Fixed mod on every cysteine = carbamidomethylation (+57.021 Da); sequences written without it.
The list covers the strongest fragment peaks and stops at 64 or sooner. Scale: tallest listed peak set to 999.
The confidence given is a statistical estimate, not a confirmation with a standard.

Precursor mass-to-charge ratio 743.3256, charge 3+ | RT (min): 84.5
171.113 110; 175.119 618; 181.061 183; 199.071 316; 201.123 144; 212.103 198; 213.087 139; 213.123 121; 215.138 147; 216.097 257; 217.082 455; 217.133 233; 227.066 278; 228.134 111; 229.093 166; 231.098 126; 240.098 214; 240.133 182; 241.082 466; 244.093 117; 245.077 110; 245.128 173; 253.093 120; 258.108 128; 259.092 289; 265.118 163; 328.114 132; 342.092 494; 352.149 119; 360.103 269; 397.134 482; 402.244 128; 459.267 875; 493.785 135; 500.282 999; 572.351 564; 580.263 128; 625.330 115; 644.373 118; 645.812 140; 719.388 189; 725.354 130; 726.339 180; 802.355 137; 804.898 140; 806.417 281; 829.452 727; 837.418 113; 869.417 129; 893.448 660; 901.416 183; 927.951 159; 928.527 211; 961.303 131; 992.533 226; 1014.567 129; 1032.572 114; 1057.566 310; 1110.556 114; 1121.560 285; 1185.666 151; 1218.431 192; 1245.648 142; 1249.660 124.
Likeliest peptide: EDDMENNMKEVSSM(+15.99)IGNLR - very strong
Chemical formula: C87H146N26O36S3
Precursor error: -0.2 ppm
Bond coverage: 13 of 18
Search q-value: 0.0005
Protein match: Synaptosomal-associated protein (Q8T3S4)
Neutral mass: 2226.955 Da
Order not fixed by the main ion series: E1-D2, N6-M8, E10-V11, N17-L18
Labelled peaks:
175.12,y1 +R
402.24,y3 +NL
459.27,y4 +G
572.35,y5 +I
719.39,y6 +M(+15.99)
806.42,y7 +S
893.45,y8 +S
1121.56,y10 +EV
1249.66,y11 +K
625.33,y11^2+
804.90,y14^2+ +NNM
869.42,y15^2+ +E
245.08,b2 +ED
360.10,b3 +D
829.45,y8-CH4SO
1057.57,y10-CH4SO
837.42,y15-CH4SO^2+
227.07,b2-H2O
342.09,b3-H2O
961.30,b8-H2O
1218.43,b10-H2O
217.08,a2
171.11,internal-IG
216.10,internal-EN-CO
228.13,internal-NL
229.09,internal-NN
244.09,internal-EN

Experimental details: Species in the dataset: Homo sapiens and Doryteuthis pealeii. Enzyme: trypsin. Acquired on Orbitrap Exploris 480 with HCD.